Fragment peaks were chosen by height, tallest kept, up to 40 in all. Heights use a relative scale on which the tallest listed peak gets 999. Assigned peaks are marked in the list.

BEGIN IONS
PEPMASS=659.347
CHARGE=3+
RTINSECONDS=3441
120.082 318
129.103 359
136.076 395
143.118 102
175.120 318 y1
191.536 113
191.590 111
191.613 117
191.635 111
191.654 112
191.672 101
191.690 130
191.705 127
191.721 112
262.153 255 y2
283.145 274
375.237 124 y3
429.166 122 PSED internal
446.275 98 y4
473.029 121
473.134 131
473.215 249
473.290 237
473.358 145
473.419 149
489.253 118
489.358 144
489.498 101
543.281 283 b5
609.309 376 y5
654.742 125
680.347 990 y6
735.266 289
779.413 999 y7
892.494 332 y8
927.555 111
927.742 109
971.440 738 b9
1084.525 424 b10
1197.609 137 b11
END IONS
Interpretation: KVDEAPSEDLLVAM[Dioxidation]ALSR
Probability correct: 90%
PTMs: dioxidation on M14 | Chemical formula: C83H142N22O31S | Calculated mass: 1974.9932 Da | Bond coverage: 10 of 17 | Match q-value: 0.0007 | Source protein: Structure-specific endonuclease subunit SLX4 (SLX4, Q8IY92) | Species: Homo sapiens | Measured neutral mass: 1975.019 Da

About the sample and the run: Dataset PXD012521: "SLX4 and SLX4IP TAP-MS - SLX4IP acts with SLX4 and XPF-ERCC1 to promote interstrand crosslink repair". Organism of origin: Homo sapiens. The protease here was trypsin. Instrument used: Q Exactive. Fragmentation used: HCD.